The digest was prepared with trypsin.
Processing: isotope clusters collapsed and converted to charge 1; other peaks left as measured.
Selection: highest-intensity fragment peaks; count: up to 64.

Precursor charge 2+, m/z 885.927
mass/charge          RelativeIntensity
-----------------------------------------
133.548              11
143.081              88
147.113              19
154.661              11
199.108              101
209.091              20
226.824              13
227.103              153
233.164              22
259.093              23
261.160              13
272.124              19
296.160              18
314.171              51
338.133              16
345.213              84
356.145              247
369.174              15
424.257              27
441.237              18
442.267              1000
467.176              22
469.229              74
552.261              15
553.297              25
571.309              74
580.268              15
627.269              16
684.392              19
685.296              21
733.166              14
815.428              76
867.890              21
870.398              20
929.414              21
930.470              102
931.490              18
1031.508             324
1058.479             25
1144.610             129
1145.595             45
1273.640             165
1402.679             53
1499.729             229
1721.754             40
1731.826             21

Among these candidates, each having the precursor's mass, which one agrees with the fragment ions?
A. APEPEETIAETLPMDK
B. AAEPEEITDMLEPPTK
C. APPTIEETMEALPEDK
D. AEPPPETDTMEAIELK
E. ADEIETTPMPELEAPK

Answer: B

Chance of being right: 0.99
Peaks accounted for: 442.267: y4; 1031.508: y9; 356.145: internal EPE; 1499.729: y13; 1273.640: y11; 227.103: internal EP; 199.108: internal PT; 143.081: b2; 345.213: y3; 815.428: y7; 571.309: y5; 469.229: internal PEEI; 1402.679: y12; 424.257: y4-H2O; 553.297: y5-H2O; 259.093: internal EE; 209.091: internal EP-H2O; 684.392: y6; 272.124: b3; 147.113: y1; 296.160: internal PPT; 338.133: internal EPE-H2O; 369.174: b4